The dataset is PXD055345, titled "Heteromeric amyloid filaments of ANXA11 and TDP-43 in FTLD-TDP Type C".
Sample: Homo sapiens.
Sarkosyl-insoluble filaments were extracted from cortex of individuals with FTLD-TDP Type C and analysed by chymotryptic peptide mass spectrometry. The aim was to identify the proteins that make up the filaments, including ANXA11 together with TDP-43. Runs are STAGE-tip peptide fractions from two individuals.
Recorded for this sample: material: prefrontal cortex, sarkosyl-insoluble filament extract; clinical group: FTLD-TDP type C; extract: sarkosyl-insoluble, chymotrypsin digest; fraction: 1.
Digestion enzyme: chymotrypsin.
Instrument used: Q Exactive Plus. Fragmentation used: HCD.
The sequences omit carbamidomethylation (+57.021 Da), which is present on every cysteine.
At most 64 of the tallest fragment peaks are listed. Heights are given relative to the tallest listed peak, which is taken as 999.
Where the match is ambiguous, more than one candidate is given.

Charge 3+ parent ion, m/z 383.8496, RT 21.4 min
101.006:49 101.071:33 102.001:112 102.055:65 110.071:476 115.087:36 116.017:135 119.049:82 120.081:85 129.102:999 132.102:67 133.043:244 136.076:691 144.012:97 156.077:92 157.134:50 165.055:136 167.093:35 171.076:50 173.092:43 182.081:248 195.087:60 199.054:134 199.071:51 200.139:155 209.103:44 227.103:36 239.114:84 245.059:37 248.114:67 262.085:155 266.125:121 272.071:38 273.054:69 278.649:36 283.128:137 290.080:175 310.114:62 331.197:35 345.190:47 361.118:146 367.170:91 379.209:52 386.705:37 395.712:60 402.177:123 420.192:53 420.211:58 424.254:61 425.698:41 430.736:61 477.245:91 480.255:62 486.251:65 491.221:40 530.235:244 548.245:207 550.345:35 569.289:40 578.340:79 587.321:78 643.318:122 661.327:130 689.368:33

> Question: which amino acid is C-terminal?
Tyrosine (Y)

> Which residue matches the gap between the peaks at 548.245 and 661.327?
Measured gap 113.082 versus residue mass 113.084: a match to leucine or isoleucine (L/I).

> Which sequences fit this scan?
CEAKLGAHTY (confidence 99%)

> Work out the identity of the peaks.
* 182.08 = y1
* 283.13 = y2
* 420.19 = y3
* 491.22 = y4
* 548.25 = y5
* 661.33 = y6
* 430.74 = y8 2+
* 290.08 = b2
* 361.12 = b3
* 402.18 = y3-H2O
* 530.24 = y5-H2O
* 643.32 = y6-H2O
* 386.71 = y7-NH3 2+
* 486.25 = y9-H2O 2+
* 272.07 = b2-H2O
* 425.70 = b8-NH3 2+
* 133.04 = a1
* 262.09 = a2
* 200.14 = internal AK
* 209.10 = internal AH
* 239.11 = internal HT
* 266.13 = internal GAH
* 367.17 = internal GAHT
* 379.21 = internal LGAH
* 102.06 = immonium E
* 110.07 = immonium H
* 136.08 = immonium Y

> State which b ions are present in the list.
b2 and b3.